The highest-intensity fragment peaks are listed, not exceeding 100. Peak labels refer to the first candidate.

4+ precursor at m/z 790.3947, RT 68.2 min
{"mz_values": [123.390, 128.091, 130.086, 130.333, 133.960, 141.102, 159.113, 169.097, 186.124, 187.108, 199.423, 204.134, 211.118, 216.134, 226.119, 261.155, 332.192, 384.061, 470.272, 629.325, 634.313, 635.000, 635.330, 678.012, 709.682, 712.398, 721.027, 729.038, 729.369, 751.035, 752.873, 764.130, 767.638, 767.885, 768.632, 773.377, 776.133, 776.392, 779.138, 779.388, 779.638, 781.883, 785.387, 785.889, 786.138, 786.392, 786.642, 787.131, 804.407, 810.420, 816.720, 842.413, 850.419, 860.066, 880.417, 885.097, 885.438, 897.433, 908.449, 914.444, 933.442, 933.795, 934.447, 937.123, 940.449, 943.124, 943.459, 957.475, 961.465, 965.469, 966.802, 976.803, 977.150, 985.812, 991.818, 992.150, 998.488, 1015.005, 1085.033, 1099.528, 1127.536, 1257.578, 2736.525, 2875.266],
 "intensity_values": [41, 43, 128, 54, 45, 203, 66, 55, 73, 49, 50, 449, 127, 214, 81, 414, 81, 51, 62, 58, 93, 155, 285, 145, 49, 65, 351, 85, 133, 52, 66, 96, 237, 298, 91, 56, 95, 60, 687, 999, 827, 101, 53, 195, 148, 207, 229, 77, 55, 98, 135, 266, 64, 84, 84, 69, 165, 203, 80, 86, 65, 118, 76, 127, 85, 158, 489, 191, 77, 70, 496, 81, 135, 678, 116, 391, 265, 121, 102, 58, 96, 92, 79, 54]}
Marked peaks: -
Peptide matches: unidentified

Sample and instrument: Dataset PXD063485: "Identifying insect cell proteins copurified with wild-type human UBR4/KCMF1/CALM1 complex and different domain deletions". The sample was taken from Trichoplusia ni. Experimental condition: strain: High Five cells; material: purified recombinant human UBR4/KCMF1/CALM1 complex with copurified insect proteins; extract: HisTrap affinity and size-exclusion purification. Cleavage enzyme: trypsin. Recorded with HCD fragmentation (instrument: Orbitrap Exploris 480).